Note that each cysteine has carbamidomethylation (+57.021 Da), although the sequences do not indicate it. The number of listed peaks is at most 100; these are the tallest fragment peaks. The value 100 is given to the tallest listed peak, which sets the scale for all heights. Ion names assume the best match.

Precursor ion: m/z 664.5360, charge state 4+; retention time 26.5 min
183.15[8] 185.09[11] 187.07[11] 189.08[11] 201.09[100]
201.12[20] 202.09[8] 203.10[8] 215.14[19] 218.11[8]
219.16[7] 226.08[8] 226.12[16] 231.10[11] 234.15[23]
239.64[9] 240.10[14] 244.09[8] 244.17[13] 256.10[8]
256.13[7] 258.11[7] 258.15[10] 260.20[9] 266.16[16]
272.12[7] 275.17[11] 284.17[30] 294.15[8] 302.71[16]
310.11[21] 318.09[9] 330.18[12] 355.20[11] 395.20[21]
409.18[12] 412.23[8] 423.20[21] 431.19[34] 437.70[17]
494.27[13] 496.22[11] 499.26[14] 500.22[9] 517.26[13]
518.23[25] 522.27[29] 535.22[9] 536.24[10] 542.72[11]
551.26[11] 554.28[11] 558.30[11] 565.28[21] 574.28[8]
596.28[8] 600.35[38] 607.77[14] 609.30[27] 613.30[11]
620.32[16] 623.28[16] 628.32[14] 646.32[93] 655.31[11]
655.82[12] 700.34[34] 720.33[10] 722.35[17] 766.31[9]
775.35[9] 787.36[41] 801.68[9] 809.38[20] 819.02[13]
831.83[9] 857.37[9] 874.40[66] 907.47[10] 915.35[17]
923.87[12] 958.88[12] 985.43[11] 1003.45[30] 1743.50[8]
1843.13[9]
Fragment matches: 201.09 (b_2); 874.40 (y_8); 787.36 (y_7); 700.34 (y_6); 1003.45 (y_9); 284.17 (y_2); 310.11 (internal N[Deamidated]GH); 423.20 (internal LN[Deamidated]GH); 395.20 (y_3-NH3); 809.38 (b_8); 722.35 (b_7); 437.70 (y_8++); 915.35 (y_17-NH3++); 623.28 (b_6); 266.16 (y_2-H2O); 499.26 (y_4); 819.02 (y_23+++); 958.88 (y_18-NH3++); 923.87 (y_17++); 409.18 (internal N[Deamidated]GHV); 613.30 (y_5); 985.43 (y_9-H2O); 831.83 (y_15++); 857.37 (y_8-NH3); 318.09 (internal SDD); 596.28 (y_5-NH3); 412.23 (y_3); 272.12 (internal SPS)
Proposed peptide: AELN[Deamidated]GHVSPSNSDDNNESSSNSQHK
Chance of being right: 95%
Mods: deamidation on N4; Chemical formula: C103H159N35O48; Precursor error: +2.7 ppm; Intensity explained: 42%; Bond coverage: 13 of 24; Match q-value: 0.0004; Source protein: La-related protein 1 (larp-1, D5MCN2); Organism: Caenorhabditis elegans; Residues whose order the peaks leave open: A1-E2, L3-H6, P9-S10, N11-N16, H24-K25

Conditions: The study's record names Caenorhabditis elegans and Homo sapiens. The digestion used trypsin. Spectra were acquired by HCD fragmentation; the instrument was Q Exactive HF.